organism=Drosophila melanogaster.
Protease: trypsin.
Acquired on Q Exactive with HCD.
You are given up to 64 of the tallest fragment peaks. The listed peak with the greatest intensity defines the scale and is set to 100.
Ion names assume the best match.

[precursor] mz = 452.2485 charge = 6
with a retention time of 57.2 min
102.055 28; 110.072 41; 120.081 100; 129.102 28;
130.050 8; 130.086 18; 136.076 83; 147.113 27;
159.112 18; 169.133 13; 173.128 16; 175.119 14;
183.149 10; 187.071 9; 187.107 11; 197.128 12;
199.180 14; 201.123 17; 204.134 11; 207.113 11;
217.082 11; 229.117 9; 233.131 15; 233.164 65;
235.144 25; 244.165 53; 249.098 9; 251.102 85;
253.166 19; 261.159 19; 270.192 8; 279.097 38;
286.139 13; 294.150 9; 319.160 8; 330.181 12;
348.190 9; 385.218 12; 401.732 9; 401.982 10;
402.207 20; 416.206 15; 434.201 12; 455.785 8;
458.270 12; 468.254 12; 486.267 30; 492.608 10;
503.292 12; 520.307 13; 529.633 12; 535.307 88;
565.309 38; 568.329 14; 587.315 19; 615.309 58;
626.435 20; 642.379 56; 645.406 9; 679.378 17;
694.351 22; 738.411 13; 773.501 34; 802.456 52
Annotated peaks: 102.06 = immonium E | 110.07 = immonium H | 120.08 = immonium F | 129.10 = y1-H2O | 130.09 = y1-NH3 | 136.08 = immonium Y | 147.11 = y1 | 169.13 = int(VP-CO) | 197.13 = int(VP) | 201.12 = int(LD-CO) | 217.08 = int(DT) | 229.12 = int(LD) | 233.16 = int(FI-CO) | 251.10 = int(DY-CO) | 253.17 = b2-NH3 | 261.16 = int(FI) | 270.19 = b2 | 279.10 = int(DY) | 385.22 = b3 | 455.79 = y7++ | 458.27 = a4 | 468.25 = b4-H2O | 486.27 = b4 | 520.31 = y8++ | 535.31 = y13+++ | 565.31 = int(PVRPD) | 568.33 = y14+++ | 587.32 = a5 | 615.31 = b5 | 626.44 = y5 | 694.35 = int(PVRPDE) | 773.50 = y6 | 802.46 = y13++
Suggested sequence: LRDTELDYVPVRPDEHFIRPIK
Match probability: 0.99
Theoretical neutral mass: 2707.4446 Da
Intensity explained: 69%
Cleavages seen: 11 of 21
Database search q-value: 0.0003